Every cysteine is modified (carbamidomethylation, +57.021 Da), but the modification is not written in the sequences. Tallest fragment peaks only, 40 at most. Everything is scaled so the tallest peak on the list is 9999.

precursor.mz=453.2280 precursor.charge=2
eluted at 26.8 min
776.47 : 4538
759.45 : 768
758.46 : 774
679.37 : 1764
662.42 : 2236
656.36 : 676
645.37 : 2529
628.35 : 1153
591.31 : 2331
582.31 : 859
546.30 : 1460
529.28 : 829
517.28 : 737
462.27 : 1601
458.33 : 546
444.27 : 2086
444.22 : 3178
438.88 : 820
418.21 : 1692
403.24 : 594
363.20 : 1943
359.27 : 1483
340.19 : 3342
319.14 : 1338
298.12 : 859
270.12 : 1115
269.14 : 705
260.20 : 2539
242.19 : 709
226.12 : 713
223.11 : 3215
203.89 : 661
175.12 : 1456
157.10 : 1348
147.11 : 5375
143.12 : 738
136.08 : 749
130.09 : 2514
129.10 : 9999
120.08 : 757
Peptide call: QWEVTSR
Match confidence: secure, 99%
Modified residues: none
Precursor mass error: +1.3 ppm
Matched intensity: 16%
Bonds covered: 4 of 6
Organism: Homo sapiens
Measured neutral mass: 904.441 Da
Order not shown by the fragments: Q1-W2, T5-S6
Labelled peaks: 444.22 = precursor-18^2, 591.31 = y(5), 363.20 = y(3), 462.27 = y(4), 175.12 = y(1), 298.12 = b(2)-17

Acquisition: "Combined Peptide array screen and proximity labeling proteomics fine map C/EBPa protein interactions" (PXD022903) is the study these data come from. Sample organism: Homo sapiens. Recorded for this sample: strain: NB4; material: cells; genotype: BirA* ligase only (control); extract: neutravidin pulldown of biotinylated proteins; method: BioID, label-free DDA, Q Exactive HF-X. Enzymatic digestion was performed using trypsin. Dissociation method: HCD.